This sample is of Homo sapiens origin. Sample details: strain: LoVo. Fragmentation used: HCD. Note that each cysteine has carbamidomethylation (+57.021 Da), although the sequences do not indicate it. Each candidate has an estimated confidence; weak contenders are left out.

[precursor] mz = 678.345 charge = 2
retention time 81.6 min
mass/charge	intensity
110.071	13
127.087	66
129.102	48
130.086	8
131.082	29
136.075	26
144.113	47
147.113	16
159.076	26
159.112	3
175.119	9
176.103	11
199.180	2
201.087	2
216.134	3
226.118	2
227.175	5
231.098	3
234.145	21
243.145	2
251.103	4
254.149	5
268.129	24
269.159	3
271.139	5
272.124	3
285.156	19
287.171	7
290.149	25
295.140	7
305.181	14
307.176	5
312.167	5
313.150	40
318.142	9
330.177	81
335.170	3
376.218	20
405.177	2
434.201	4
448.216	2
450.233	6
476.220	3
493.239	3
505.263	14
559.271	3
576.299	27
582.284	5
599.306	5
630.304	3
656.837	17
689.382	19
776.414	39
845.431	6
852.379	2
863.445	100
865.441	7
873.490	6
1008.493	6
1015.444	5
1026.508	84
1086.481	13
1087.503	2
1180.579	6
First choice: SAK(+43.01)YSSLAEAASK
Match probability: 85%
Also possible: (+43.01)-SAKYSSLAEAASK (15%)
The fragments leave the site open.
Modified residues: carbamylation on K3; Intensity explained: 67%; Bonds covered: 11 of 12; Protein: Carbonic anhydrase 1 (CA1, P00915); Location: 126-138; Taxon: Homo sapiens; Neutral mass: 1354.675 Da
Annotated peaks under the best match: 147.11 (y1), 234.15 (y2), 305.18 (y3), 376.22 (y4), 505.26 (y5), 576.30 (y6), 689.38 (y7), 776.41 (y8), 863.45 (y9), 1026.51 (y10), 599.31 (y11^2), 159.08 (b2), 330.18 (b3), 493.24 (b4), 129.10 (y1-H2O), 130.09 (y1-NH3), 216.13 (y2-H2O), 287.17 (y3-H2O), 559.27 (y6-NH3), 845.43 (y9-H2O), 1008.49 (y10-H2O), 1180.58 (y11-NH3), 312.17 (b3-H2O), 313.15 (b3-NH3), 131.08 (a2), 201.09 (int(AE)), 243.15 (int(AK(+43.01))), 251.10 (int(YS)), 272.12 (int(AEA)), 307.18 (int(K(+43.01)Y-CO)), 335.17 (int(K(+43.01)Y)), 136.08 (imm Y)